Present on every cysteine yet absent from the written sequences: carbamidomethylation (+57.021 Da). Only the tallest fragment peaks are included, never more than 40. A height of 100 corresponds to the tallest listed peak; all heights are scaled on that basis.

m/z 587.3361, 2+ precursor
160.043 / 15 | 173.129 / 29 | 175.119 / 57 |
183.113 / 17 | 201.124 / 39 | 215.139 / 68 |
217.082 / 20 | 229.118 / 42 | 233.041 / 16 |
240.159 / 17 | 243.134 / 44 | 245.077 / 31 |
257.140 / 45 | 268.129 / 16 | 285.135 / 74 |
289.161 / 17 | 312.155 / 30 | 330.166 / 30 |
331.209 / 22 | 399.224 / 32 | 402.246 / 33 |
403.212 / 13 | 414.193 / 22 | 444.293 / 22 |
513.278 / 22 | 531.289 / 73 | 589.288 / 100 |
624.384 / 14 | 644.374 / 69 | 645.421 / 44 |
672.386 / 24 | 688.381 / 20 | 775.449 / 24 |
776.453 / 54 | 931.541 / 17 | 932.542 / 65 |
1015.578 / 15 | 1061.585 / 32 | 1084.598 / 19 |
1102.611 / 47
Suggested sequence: IEK[+27.9949]MSILGVR (high, 90%)
Mods: formylation on K3
Mass error: -0.9 ppm
Share of listed intensity explained: 21%
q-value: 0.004
Protein match: DNA repair protein RAD50 (RAD50, Q92878)
Protein positions: 4-13
Protein's organism: Homo sapiens
Neutral mass: 1172.658 Da
Annotation:
175.119: y1
331.209: y3
444.293: y4
775.449: y7
931.541: y8
243.134: b2
399.224: b3
215.139: a2

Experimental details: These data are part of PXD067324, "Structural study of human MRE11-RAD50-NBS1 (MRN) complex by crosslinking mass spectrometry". Taxon: Homo sapiens. The digest was prepared with trypsin. Instrument = Orbitrap Exploris 480. Multiply charged fragments may be listed at their singly charged m/z, since the data were charge-deconvoluted.